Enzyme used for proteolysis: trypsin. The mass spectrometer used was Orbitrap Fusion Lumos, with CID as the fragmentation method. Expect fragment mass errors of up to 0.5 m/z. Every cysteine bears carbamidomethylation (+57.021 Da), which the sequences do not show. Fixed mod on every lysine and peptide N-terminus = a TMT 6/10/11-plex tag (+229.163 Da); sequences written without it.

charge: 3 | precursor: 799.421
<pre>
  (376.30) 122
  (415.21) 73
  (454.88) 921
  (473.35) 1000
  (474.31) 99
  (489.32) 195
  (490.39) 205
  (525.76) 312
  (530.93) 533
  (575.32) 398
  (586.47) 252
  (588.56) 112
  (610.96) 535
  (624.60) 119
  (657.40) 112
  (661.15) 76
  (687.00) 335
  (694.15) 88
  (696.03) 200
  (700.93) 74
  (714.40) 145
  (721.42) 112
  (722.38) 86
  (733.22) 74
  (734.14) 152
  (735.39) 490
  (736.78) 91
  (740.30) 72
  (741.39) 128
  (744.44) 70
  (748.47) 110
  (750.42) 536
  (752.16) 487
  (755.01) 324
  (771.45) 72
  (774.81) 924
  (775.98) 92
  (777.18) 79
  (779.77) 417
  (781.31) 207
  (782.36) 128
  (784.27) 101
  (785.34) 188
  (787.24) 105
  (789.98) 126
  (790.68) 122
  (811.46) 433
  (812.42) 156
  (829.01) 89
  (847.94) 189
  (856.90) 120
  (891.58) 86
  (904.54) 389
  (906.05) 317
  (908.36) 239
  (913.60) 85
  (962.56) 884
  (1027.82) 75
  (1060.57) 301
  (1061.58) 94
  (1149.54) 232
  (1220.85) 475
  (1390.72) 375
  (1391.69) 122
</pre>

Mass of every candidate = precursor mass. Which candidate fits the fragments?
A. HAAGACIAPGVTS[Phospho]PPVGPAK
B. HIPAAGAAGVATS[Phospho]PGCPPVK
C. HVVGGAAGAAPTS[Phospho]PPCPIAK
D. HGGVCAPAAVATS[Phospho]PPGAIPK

The answer is HGGVCAPAAVATS[Phospho]PPGAIPK, option D. The b and y ion matches total 5 for A, 8 for B, 5 for C and 22 for D.

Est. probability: 98%
Labelled peaks: y(1) at 376.30; b(7)++ or y(7)++ at 454.88; y(2) at 473.35; y(2) isotope at 474.31; y(8)-H3PO4++ at 489.32; b(8)++ at 490.39; b(9)++ at 525.76; b(10)++ at 575.32; y(3) at 586.47; b(11)++ at 610.96; y(10)++ at 624.60; y(4) at 657.40; b(13)-H3PO4++ or y(13)-H3PO4++ at 696.03; y(5) at 714.40; b(5) at 740.30; y(6) or b(6) at 811.46; y(15)++ at 829.01; b(17)-H3PO4++ at 856.90; y(7)-NH3 at 891.58; b(17)++ at 906.05; b(7) or y(7) at 908.36; b(18)-H3PO4++ at 913.60; b(18)++ at 962.56; b(10) at 1149.54; b(13)-H3PO4 or y(13)-H3PO4 at 1390.72